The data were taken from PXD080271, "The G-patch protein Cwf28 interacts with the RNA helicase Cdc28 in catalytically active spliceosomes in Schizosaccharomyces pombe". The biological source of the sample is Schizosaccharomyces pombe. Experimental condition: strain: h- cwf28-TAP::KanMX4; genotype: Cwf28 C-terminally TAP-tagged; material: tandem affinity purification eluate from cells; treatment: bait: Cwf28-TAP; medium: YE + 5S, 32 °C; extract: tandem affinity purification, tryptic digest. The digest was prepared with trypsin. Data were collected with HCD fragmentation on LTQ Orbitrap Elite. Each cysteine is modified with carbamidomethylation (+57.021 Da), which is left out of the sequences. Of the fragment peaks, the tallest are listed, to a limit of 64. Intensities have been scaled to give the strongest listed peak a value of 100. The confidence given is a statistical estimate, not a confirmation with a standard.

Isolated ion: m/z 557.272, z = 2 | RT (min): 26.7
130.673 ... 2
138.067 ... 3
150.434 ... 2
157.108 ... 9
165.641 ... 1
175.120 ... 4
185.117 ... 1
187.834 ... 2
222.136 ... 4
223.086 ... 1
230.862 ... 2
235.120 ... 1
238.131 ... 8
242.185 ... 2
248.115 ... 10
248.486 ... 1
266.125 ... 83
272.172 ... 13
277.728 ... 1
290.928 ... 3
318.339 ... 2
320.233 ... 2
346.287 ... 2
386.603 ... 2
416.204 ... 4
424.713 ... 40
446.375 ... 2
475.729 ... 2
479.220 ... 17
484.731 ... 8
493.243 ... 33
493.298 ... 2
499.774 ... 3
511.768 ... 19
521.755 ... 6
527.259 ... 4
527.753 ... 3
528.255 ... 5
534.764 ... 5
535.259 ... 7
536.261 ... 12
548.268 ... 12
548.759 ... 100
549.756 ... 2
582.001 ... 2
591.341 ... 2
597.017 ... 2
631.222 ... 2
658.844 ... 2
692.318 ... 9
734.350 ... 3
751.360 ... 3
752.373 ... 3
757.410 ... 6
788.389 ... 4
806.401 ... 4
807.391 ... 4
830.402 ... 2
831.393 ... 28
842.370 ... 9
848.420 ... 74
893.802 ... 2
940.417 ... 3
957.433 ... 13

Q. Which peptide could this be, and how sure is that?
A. {"AGHPCYRPR": "99%"}

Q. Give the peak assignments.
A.
ion	m/z
y1	175.120
y2	272.172
y4	591.341
y5	751.360
y6	848.420
y6++	424.713
y7++	493.243
y8++	521.755
b3	266.125
b7	842.370
y1-H2O	157.108
y6-NH3	831.393
y6-NH3++	416.204
y7-NH3++	484.731
b3-H2O	248.115
a3	238.131
precursor-H2O++	548.268
precursor-NH3++	548.759
int HP	235.120

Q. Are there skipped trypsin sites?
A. Count: 0.

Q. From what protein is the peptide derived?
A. Small ribosomal subunit protein eS6B (rps602, Q9C0Z7), residues 79 to 87; the same sequence is also encoded elsewhere (other genes: 1).